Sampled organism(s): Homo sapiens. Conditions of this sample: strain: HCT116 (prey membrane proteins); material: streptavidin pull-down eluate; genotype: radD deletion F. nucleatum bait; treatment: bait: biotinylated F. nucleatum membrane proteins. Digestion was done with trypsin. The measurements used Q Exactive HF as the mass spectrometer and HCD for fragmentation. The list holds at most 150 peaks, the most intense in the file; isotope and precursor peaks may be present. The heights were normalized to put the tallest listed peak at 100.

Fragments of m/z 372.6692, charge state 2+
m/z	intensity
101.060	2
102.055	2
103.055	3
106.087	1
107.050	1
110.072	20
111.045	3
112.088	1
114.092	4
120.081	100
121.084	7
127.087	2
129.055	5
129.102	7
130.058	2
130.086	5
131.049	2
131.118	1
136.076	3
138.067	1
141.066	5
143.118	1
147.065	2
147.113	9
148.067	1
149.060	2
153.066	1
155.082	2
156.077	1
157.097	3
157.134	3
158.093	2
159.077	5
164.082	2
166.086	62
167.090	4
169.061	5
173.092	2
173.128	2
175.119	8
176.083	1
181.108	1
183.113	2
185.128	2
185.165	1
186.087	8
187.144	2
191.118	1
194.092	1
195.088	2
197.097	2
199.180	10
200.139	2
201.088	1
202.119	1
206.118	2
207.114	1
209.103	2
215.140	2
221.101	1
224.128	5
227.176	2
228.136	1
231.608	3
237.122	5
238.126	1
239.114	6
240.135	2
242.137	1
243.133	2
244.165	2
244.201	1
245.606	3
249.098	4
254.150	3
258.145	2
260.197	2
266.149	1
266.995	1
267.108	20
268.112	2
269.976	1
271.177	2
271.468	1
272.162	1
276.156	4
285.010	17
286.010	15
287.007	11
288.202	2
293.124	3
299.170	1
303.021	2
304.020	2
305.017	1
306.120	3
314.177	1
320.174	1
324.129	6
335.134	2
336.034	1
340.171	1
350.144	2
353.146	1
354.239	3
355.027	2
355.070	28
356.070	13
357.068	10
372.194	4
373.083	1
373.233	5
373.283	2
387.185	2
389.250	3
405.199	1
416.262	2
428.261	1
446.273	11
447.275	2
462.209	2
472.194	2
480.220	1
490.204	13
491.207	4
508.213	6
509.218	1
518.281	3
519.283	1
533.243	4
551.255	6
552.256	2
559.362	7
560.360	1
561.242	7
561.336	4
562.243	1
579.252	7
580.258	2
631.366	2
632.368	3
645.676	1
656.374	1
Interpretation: HEGPSAF
Probability correct: 70%
Alternative assignments: other 30%
Annotation: y1 166.086 | y2 237.122 | b2 267.108 | b3 324.129 | b5 508.213 | b6 579.252 | b2-H2O 249.098 | b3-H2O 306.120 | b5-H2O 490.204 | b5-H2O++ 245.606 | b6-H2O 561.242 | a2 239.114 | a5 480.220 | a6 551.255 | internal GP-CO 127.087 | internal SA-H2O 141.066 | internal GP 155.082 | internal SA 159.077 | Imm-E 102.055 | Imm-H 110.072 | Imm-F 120.081 | Imm-F 13C 121.084 | y1 13C 167.090 | y2 13C 238.126 | b2 13C 268.112 | b5-H2O 13C 491.207 | b5 13C 509.218 | a6 13C 552.256 | b6-H2O 13C 562.243 | b6 13C 580.258